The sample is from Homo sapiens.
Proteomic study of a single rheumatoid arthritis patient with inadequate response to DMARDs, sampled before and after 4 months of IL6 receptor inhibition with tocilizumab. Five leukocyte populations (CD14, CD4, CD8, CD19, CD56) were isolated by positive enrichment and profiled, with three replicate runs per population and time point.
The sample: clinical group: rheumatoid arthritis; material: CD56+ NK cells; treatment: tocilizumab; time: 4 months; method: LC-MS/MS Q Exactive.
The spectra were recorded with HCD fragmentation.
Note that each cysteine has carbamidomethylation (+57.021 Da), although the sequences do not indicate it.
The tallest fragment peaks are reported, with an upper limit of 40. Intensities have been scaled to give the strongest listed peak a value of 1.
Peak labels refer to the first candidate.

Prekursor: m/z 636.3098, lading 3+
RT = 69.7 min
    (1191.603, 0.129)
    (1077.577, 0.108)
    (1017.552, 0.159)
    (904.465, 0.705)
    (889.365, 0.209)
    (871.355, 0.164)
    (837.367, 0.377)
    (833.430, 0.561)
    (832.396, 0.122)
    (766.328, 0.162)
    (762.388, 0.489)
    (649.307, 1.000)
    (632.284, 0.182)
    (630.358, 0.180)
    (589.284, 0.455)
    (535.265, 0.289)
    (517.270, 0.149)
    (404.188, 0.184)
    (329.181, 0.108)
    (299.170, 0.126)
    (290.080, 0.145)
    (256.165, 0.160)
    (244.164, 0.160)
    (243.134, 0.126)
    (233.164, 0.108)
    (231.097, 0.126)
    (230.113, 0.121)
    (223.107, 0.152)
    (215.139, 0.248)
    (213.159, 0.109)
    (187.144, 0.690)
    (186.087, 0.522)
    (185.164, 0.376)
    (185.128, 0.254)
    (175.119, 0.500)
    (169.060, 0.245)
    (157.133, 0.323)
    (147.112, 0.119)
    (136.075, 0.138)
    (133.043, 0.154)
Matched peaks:
C(cam) immonium 133.043
int AI-CO 157.133
b(2)-NH3 169.060
y(1) 175.119
int AI 185.128
b(2) 186.087
int LE-CO 215.139
int ET 231.097
int LE 243.134
int AIA 256.165
int EC 290.080
b(3) 299.170
y(4) 535.265
y(5)-NH3 632.284
y(5) 649.307
y(6) 762.388
y(7) 833.430
b(8)-H2O 871.355
b(8) 889.365
y(8) 904.465
y(9) 1017.552
Leading candidate: GQLECETAIAALNSCLR picked at isotope +1
Confidence: 90%
Calculated monoisotopic mass: 1904.9084 Da
Cleavages seen: 9 of 16
Source protein: Talin-1 (TLN1, Q9Y490)
Location: 1657-1673
Neutral mass: 1905.908 Da (M+1 peak)
Order not fixed by the main ion series: G1-Q2, E4-A8, S14-L16